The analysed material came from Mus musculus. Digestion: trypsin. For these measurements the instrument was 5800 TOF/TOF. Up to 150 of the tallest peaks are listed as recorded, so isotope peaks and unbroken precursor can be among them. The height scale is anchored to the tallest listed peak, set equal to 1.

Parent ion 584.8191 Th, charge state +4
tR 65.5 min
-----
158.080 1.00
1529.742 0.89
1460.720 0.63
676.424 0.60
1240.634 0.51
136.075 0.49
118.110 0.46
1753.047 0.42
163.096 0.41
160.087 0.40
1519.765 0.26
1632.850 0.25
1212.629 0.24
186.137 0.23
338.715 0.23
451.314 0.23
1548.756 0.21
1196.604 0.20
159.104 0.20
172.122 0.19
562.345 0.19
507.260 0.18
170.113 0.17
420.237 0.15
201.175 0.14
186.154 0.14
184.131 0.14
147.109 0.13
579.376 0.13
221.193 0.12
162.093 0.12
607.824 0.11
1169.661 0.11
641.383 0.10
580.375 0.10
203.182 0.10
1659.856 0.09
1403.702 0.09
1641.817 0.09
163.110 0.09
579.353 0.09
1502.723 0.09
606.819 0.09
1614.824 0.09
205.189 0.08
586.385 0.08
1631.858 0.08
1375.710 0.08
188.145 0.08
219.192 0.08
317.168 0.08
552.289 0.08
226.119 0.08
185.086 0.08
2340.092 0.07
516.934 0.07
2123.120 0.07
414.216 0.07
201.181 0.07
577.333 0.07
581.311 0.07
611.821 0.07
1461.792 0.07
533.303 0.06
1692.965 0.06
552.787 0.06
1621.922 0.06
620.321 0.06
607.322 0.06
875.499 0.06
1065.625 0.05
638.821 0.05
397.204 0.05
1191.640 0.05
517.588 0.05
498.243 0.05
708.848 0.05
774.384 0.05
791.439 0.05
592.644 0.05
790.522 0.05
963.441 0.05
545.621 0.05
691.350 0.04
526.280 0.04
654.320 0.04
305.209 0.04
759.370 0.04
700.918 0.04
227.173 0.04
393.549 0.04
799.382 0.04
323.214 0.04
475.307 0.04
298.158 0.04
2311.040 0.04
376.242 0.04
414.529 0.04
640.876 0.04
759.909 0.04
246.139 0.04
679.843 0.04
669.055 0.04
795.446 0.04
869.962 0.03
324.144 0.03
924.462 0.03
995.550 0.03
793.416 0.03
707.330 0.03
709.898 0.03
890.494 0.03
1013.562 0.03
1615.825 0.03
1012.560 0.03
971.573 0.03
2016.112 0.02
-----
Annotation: 451.31 y1+ +K[+304.2054], 579.38 y2+ +Q, 676.42 y3+ +P, 338.72 y3++, 1692.97 y12+, 420.24 b1+ +[+304.2054]-D, 552.29 b7++, 1240.63 b8+ +H, 414.22 b8+++, 1403.70 b9+ +Y, 1460.72 b10+ +G, 774.38 b11++ +S, 562.35 y2-NH3+, 611.82 b8-H2O++, 1529.74 b11-H2O+, 136.08 imm Y, 118.11 reporter, 552.79 b7++ isotope, 580.38 y2+ isotope
Proposed peptides:
- [+304.2054]-DSHTRTTHYGSLPQK[+304.2054] (prob. 99%)
Precursor error: -0.9 ppm
Cleavages seen: 10 of 14
Protein match: Myelin basic protein (Mbp, P04370)
Protein positions: 191-205
Order taken from the database: S2-H3, T4-T7